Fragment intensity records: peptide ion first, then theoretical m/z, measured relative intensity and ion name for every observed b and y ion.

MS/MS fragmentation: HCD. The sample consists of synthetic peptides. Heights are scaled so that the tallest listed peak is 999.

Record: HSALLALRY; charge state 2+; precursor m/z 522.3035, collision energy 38
182.081	30	y1
225.098	779	b2
296.135	150	b3
338.182	60	y2
409.219	100	b4
431.767	230	b8++
451.266	60	y3
522.303	360	y4
593.341	50	b6
635.388	230	y5
748.472	230	y6
819.509	599	y7
906.541	999	y8

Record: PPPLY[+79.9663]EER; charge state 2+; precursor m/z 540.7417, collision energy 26
175.119	30	y1
195.113	60	b2
304.162	70	y2
443.689	300	y6++
492.215	999	y7++
676.234	20	y4
777.322	50	b6
789.318	20	y5
886.371	290	y6
906.365	20	b7
983.423	100	y7

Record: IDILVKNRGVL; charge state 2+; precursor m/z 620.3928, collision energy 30
132.102	90	y1
229.118	340	b2
342.202	659	b3
343.719	40	y6++
393.253	130	y7++
444.293	30	y4
449.795	320	y8++
455.286	240	b4
476.801	50	b8++
505.311	60	b9++
506.337	999	y9++
554.355	60	b5
554.846	180	b10++
558.336	250	y5
563.851	539	y10++
686.431	709	y6
785.499	739	y7
898.583	400	y8
1011.667	90	y9
1126.694	60	y10